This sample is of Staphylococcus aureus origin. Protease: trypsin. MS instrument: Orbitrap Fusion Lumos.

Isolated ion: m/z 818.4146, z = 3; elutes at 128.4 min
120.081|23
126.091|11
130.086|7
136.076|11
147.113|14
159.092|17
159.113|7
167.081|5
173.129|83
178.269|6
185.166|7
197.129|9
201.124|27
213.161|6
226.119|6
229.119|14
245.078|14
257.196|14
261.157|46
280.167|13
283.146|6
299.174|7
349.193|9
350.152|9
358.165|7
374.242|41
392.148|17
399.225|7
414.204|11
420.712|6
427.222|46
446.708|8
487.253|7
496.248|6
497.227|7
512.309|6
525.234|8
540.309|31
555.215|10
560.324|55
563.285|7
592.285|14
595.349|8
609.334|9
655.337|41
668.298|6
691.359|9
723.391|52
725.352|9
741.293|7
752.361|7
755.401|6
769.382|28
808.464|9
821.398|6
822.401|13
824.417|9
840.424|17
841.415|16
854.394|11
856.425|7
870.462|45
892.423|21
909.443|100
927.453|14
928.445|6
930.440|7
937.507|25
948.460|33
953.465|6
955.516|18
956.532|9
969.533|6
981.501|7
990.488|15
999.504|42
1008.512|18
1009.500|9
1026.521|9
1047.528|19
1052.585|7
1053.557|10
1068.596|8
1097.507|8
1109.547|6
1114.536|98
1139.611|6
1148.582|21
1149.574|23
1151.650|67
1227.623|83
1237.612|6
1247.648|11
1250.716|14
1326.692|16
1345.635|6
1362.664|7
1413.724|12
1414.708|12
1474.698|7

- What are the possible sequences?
  SIPSLEIDNASVLDEFYWLNK
Estimated probability: 98%

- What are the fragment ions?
  immonium F (120.081), y1-NH3+ (130.086), immonium Y (136.076), y1+ (147.113), immonium W (159.092), a2+ (173.129), int. VL-CO (185.166), b2+ (201.124), int. VL (213.161), int. ID (229.119), int. DE (245.078), y2+ (261.157), b3-H2O+ (280.167), int. YW (350.152), int. EID (358.165), y3+ (374.242), int. DEF (392.148), int. IDNA (414.204), y6-NH3++ (427.222), int. FYW (497.227), int. PSLEI (540.309), int. DEFY (555.215), y4+ (560.324), b6-H2O+ (609.334), y10-NH3++ (655.337), y5+ (723.391), y6+ (870.462), y7-H2O+ (981.501), y7+ (999.504), y17-NH3++ (1026.521), y8-NH3+ (1097.507), b11-H2O+ (1109.547), y8+ (1114.536), y9+ (1227.623), y10+ (1326.692), y11+ (1413.724)

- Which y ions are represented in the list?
  y1, y2, y3, y4, y5, y6, y7, y8, y9, y10 and y11.

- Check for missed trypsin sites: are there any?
  No missed sites.